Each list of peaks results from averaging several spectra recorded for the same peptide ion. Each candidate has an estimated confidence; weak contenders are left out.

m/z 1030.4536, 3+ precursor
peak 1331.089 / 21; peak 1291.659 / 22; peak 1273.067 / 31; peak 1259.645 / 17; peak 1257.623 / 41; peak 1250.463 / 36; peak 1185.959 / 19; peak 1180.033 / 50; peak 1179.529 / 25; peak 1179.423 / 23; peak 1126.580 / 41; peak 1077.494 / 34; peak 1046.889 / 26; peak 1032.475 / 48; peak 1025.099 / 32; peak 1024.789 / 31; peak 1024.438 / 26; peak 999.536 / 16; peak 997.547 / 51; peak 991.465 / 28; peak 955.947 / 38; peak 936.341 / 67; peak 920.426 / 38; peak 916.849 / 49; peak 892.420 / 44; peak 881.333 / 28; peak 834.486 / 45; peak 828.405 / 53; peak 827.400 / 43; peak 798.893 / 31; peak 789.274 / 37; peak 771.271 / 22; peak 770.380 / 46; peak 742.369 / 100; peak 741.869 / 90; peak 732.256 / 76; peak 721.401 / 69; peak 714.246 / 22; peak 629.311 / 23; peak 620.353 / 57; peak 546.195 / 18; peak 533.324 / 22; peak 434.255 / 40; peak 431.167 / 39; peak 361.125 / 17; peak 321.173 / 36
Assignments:
321.173 → y3
434.255 → y4
533.324 → y5
620.353 → y6
721.401 → y7
834.486 → y8
997.547 → y9
1126.580 → y10
1257.623 → y11
629.311 → y11 2+
741.869 → y14 2+
770.380 → y15 2+
798.893 → y16 2+
827.400 → y17 2+
920.426 → y19 2+
955.947 → y20 2+
991.465 → y21 2+
1077.494 → y23 2+
1179.529 → y25 2+
431.167 → b5
546.195 → b6
732.256 → b8
789.274 → b9
936.341 → b10
1179.423 → b13
1250.463 → b14
714.246 → b8-H2O
771.271 → b9-H2O
1024.438 → p-H2O 3+
742.369 → y14 2+ isotope
1024.789 → p-H2O 3+ isotope
1180.033 → y25 2+ isotope
Possible sequences:
  GAC(+57.02)AADGEGFGDAAGEGGGPGAMEYLTSVLSSK, almost certain, 99%
Modified residues: carbamidomethylation on C3
Elemental formula: C128H197N35O50S2
Stretches of unproven order: G1-A5, G7-E8, G11-D12, G15-E16, P20-A22, S31-K33

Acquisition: Species sampled: Zea mays. Fragmentation used: CID.